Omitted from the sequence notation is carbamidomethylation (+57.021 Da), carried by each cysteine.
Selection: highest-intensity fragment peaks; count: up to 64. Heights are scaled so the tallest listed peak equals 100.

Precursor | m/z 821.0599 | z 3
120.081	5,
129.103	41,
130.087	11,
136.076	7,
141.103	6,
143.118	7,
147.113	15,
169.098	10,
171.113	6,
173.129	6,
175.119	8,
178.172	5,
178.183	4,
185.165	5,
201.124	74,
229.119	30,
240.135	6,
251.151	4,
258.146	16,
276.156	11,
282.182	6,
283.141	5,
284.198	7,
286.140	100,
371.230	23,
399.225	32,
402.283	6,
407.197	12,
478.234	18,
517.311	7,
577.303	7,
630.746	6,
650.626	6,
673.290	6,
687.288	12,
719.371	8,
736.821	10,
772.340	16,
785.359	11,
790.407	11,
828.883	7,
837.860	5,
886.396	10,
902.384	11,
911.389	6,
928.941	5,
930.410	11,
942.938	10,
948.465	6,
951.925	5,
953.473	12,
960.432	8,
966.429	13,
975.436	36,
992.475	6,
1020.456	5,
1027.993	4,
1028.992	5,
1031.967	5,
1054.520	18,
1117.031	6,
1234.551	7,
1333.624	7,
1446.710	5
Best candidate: DIGLIPAINSPGHMDAMLVAMEK with a calcium ion in place of two protons (+37.947 Da) (unlocalised) (0.90)
Measured neutral mass: 2460.158 Da
Interpreted peaks:
147.113  y1
276.156  y2
407.197  y3
478.234  y4
577.303  y5
975.436  y18²⁺
1117.031  y21²⁺
229.119  b2
286.140  b3
399.225  b4
785.359  b15²⁺
886.396  b17²⁺
942.938  b18²⁺
992.475  b19²⁺
1027.993  b20²⁺
129.103  y1-H2O
130.087  y1-NH3
966.429  y18-H2O²⁺
201.124  a2
258.146  a3
371.230  a4
141.103  int(PA-CO)
143.118  int(IG-CO)
169.098  int(PA)
171.113  int(IG)
282.182  int(IPA)
284.198  int(IGL)

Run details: Digestion of the proteins employed trypsin. Run on Orbitrap Fusion Lumos, fragmented with HCD.